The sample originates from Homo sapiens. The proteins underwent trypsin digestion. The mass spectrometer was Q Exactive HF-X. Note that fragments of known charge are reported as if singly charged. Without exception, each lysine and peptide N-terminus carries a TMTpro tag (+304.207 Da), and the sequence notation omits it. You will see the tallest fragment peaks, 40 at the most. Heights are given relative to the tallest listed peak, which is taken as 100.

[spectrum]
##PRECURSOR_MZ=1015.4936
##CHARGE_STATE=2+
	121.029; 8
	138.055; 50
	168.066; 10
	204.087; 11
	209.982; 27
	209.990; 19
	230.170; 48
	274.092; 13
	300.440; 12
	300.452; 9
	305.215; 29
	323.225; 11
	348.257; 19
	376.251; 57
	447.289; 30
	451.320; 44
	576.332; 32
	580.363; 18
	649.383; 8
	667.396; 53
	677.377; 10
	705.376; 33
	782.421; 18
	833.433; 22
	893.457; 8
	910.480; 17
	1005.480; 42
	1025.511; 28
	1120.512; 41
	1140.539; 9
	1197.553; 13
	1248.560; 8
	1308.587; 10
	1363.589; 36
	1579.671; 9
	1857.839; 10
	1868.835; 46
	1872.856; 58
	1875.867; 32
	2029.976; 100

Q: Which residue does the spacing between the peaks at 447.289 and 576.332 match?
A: gap=129.043; residue=glutamate (E); residue mass=129.043

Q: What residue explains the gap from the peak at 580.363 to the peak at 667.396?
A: The interval measures 87.033 and matches serine (S), residue mass 87.032.

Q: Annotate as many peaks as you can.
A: 451.32 is y1 +K | 580.36 is y2 +E | 667.40 is y3 +S | 782.42 is y4 +D | 910.48 is y5 +Q | 1025.51 is y6 +D | 1140.54 is y7 +D | 1197.55 is y8 +G | 376.25 is b1 +A | 447.29 is b2 +A | 576.33 is b3 +E | 705.38 is b4 +E | 833.43 is b5 +Q | 1005.48 is b7 +GD | 1120.51 is b8 +D | 1248.56 is b9 +Q | 1363.59 is b10 +D | 1579.67 is b12 +SE | 649.38 is y3-H2O | 893.46 is y5-NH3 | 1308.59 is y9-NH3 | 348.26 is a1 | 677.38 is a4 | 2029.98 is precursor | 305.22 is intact tag

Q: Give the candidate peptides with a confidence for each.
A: AAEEQGDDQDSEK 0.99

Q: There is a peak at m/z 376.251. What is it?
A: The signal at m/z 376.251 is annotated b1: the first residue (A), charge 1+.